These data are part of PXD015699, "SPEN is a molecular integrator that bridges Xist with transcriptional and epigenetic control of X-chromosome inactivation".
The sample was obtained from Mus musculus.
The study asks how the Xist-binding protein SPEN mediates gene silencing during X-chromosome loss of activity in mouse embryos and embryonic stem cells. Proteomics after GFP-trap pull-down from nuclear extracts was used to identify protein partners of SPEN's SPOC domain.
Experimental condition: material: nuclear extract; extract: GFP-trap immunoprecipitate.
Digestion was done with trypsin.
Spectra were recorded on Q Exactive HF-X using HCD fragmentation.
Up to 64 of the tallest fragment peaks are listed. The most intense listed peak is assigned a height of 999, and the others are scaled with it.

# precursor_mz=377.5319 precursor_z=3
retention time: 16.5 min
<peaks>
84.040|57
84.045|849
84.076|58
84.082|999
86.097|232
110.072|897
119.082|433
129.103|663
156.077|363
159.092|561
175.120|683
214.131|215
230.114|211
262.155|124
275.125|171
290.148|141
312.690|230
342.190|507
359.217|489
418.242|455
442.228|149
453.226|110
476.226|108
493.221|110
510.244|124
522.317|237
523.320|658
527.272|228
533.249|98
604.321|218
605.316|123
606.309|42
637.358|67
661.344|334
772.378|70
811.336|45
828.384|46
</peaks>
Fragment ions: y3 = 418.242; y4 = 604.321; y5 = 661.344; b2 = 214.131; b3 = 342.190; b5 = 527.272; b7 = 828.384; y1-H2O = 129.103; y6-NH3 = 772.378; b4-NH3 = 453.226; b5-NH3 = 510.244; imm. Q-NH3 = 84.045; imm. K-NH3 = 84.082; imm. W = 159.092
Match: RGQQGWDRK (0.99)
Modifications: none; Theoretical neutral mass: 1129.5741 Da; Error: -0.2 ppm; Explained intensity: 48%; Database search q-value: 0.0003; Species: Mus musculus; Observed mass: 1129.574 Da